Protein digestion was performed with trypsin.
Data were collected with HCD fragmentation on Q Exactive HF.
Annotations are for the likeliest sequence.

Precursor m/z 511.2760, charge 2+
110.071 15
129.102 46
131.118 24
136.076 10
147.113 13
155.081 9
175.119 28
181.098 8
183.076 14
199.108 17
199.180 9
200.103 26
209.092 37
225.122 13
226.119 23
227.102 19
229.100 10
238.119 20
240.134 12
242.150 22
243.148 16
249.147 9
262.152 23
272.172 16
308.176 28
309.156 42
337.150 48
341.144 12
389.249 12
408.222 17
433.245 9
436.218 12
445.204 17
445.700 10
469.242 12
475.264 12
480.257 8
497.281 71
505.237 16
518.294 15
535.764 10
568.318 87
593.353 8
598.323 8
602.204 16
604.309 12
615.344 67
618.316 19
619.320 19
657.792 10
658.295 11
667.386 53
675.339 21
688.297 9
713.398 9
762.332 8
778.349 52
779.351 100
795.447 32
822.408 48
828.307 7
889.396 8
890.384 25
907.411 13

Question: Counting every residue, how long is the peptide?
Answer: Peptide length = 11 residues.

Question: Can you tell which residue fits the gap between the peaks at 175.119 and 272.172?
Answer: Gap 97.053: proline (P), residue mass 97.053.

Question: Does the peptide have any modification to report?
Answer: No, there is none to report.

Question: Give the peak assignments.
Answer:
175.119,y1 +R
272.172,y2 +P
497.281,y5 +PAG
249.147,y5(2+)
568.318,y6 +A
667.386,y7 +V
795.447,y9 +GA
227.102,b2 +EP
480.257,y5-NH3
209.092,b2-H2O
337.150,b4-H2O
436.218,b5-H2O
604.309,b7-H2O
675.339,b8-H2O
199.108,a2
226.119,internal PGA
240.134,internal APA
242.150,internal AVA

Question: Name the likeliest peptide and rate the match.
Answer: EPGAVAPAGPR (almost certain)

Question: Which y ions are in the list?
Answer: y1, y2, y5, y6, y7 and y9.